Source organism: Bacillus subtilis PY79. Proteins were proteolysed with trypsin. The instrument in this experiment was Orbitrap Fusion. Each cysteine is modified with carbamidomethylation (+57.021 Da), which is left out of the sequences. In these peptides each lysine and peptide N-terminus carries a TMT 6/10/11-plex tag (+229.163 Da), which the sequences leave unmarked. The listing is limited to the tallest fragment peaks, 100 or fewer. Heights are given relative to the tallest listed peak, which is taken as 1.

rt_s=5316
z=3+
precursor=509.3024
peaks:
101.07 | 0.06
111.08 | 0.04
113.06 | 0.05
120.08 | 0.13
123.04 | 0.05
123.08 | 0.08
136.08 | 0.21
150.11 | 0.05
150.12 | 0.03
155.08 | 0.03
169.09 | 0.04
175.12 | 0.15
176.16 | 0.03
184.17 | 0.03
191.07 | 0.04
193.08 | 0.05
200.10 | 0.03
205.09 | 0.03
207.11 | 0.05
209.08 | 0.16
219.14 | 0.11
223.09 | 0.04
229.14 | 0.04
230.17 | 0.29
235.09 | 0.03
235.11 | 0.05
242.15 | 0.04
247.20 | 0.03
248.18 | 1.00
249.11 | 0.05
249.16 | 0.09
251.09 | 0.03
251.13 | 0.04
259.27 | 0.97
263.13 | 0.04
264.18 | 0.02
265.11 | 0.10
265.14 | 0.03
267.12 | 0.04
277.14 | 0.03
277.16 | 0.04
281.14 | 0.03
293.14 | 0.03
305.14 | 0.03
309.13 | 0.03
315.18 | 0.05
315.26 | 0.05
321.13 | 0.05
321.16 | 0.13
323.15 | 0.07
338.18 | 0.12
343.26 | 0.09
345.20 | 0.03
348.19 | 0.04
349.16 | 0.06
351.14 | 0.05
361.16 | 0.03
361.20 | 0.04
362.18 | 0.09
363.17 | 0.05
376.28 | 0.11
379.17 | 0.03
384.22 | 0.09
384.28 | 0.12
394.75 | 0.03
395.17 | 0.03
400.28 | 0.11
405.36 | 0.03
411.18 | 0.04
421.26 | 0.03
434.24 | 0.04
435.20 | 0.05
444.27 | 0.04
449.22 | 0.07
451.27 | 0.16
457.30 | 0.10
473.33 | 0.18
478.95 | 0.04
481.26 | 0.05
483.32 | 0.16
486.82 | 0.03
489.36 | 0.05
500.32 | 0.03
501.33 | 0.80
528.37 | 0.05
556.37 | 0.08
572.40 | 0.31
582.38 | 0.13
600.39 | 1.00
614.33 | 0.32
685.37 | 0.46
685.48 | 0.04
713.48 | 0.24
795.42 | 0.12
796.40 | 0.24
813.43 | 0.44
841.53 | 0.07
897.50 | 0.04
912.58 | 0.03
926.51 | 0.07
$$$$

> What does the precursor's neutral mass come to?
Take the m/z, subtract 1.00728, multiply what remains by 3, and you get 1524.885 Da.

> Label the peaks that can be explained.
101.07: imm Q
136.08: imm Y
175.12: y1
200.10: int QA
207.11: int AY-CO
230.17: intact tag
235.11: int AY
242.15: int IQ
249.16: int YL-CO
277.16: int YL
315.26: a1
321.16: y2-NH3
338.18: y2
343.26: b1
348.19: int AYL
363.17: int QAY
400.28: b2
434.24: y3-NH3
451.27: y3
473.33: a3
483.32: b3-H2O
501.33: b3
572.40: a4
582.38: b4-H2O
600.39: b4
614.33: y4
685.37: y5
685.48: a5
713.48: b5
796.40: y6-NH3
813.43: y6
841.53: b6
912.58: b7
926.51: y7

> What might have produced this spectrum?
LGTVIQAYLYR
Certainty: secure

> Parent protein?
Proline dehydrogenase 1 (fadM, O32179), residues 153 to 163.

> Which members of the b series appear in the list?
b1, b2, b3, b4, b5, b6 and b7.

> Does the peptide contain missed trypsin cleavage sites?
Zero.